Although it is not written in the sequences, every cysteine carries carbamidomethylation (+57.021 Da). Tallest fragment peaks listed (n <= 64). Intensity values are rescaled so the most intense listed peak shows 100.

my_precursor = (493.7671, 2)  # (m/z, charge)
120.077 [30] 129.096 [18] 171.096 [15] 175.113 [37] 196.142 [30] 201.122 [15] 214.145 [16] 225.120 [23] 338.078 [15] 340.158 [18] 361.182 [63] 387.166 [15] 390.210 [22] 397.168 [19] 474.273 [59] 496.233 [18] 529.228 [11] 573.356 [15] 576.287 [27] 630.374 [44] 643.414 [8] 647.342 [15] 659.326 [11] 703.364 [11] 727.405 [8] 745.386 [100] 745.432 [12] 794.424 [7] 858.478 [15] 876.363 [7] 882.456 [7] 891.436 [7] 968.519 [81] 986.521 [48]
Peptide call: QLDGVLGER - firm, 98%
Formula: C41H71N13O15
Calculated mass: 985.5193 Da
Precursor mass error: +0.4 ppm
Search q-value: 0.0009
Source protein: Keratin, type II cytoskeletal 5 (Krt5, Q922U2)
Species: Mus musculus
Order not shown by the fragments: D3-V5, G7-R9
Identified fragments:
120.077 [30][?] 129.096 [18][?] 171.096 [15][?] 175.113 [37][?] 196.142 [30][?] 201.122 [15][?] 214.145 [16][?] 225.120 [23][b(2)-NH3] 338.078 [15][?] 340.158 [18][?] 361.182 [63][y(3)] 387.166 [15][?] 390.210 [22][?] 397.168 [19][b(4)-NH3] 474.273 [59][y(4)] 496.233 [18][b(5)-NH3] 529.228 [11][?] 573.356 [15][?] 576.287 [27][?] 630.374 [44][?] 643.414 [8][?] 647.342 [15][?] 659.326 [11][?] 703.364 [11][?] 727.405 [8][?] 745.386 [100][y(7)] 745.432 [12][?] 794.424 [7][?] 858.478 [15][y(8)] 876.363 [7][?] 882.456 [7][?] 891.436 [7][?] 968.519 [81][?] 986.521 [48][precursor]

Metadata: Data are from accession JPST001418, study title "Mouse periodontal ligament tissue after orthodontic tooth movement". The sample is from Mus musculus. Experimental condition: strain: C57BL/6J; material: periodontal ligament, mesial side (compression); treatment: orthodontic tooth movement (Ni-Ti coil spring, 25 gf); time: 14 days. Enzyme: trypsin. The experiment used TripleTOF 5600 as its mass spectrometer.